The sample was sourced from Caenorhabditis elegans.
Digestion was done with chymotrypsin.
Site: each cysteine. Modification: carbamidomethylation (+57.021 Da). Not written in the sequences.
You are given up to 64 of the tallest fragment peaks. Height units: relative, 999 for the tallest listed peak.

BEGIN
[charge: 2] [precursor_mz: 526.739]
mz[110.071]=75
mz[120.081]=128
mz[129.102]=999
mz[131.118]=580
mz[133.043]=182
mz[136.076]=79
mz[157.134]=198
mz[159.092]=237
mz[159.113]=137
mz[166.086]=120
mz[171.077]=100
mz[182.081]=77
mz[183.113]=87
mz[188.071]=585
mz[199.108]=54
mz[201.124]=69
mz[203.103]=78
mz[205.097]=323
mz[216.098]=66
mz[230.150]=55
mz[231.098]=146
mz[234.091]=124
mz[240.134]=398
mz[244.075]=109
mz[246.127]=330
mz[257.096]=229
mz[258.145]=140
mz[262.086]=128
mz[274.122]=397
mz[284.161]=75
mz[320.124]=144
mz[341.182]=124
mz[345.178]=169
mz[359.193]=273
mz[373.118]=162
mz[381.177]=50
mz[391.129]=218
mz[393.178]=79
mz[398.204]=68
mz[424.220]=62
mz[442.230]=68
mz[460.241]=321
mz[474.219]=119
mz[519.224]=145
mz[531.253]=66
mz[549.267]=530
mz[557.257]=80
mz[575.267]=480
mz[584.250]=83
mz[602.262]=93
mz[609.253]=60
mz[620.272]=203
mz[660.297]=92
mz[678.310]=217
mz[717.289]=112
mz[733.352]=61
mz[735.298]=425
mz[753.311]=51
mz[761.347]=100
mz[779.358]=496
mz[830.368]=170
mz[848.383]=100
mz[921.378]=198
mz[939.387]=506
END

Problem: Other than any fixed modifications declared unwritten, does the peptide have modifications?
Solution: No.

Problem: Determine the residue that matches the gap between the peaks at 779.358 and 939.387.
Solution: The separation is 160.029, consistent with cysteine (C) with carbamidomethylation at residue mass 160.031.

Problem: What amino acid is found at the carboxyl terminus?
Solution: Residue: tryptophan (W).

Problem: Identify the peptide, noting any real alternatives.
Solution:
  ICTEKTDW	very strong

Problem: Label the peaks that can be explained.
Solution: 549.27 y4, 939.39 y7, 779.36 y6, 274.12 b2, 246.13 a2, 205.10 y1, 460.24 int(TEKT), 359.19 int(TEK), 159.09 immonium W, 391.13 int(CTE), 678.31 y5, 921.38 y7-H2O, 133.04 immonium C(cam), 830.37 b7-H2O, 345.18 int(KTD), 373.12 int(CTE-H2O), 519.22 int(CTEK), 320.12 y2, 341.18 int(TEK-H2O), 474.22 int(EKTD), 761.35 y6-H2O, 848.38 b7, 660.30 y5-H2O, 531.25 y4-H2O, 733.35 b6, 381.18 y6-H2O++

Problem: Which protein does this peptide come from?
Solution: Peptidyl-prolyl cis-trans isomerase E (cyn-13, Q9U2S6), residues 249 to 256.

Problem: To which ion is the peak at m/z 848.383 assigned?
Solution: m/z 848.383 is assigned as b7, that is, the first 7 residues (ICTEKTD), charge 1+.

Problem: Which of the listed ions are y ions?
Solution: y1, y2, y4, y5, y6 and y7.